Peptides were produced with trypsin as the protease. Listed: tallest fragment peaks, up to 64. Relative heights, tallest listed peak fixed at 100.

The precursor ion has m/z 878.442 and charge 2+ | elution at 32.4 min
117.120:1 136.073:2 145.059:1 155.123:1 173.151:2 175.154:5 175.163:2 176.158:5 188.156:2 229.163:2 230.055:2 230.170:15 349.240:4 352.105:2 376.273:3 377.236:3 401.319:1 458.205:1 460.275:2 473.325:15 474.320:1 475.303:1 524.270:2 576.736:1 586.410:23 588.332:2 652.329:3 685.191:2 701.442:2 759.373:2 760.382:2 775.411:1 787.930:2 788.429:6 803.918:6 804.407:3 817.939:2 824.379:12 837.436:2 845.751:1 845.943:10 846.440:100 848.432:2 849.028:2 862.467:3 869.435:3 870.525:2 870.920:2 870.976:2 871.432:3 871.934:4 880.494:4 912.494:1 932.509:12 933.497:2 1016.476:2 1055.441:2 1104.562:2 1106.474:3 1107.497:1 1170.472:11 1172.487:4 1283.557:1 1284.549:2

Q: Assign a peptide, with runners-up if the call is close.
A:
#1 (tmt)-FM(ox)QGDAC(cam)DLPK(tmt)	almost certain, 99%

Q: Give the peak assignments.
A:
846.440 → prec-CH4SO(2+)
586.410 → y3
230.170 → whole tag
473.325 → y2
824.379 → b5
932.509 → y6
1170.472 → b8
349.240 → a1
1106.474 → b8-CH4SO
376.273 → y1
377.236 → b1
869.435 → prec-H2O(2+)
652.329 → b3
460.275 → b2-CH4SO
524.270 → b2
701.442 → y4
1055.441 → b7
588.332 → b3-CH4SO
760.382 → b5-CH4SO
1104.562 → y8
1283.557 → b9

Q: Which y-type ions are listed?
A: y1, y2, y3, y4, y6 and y8.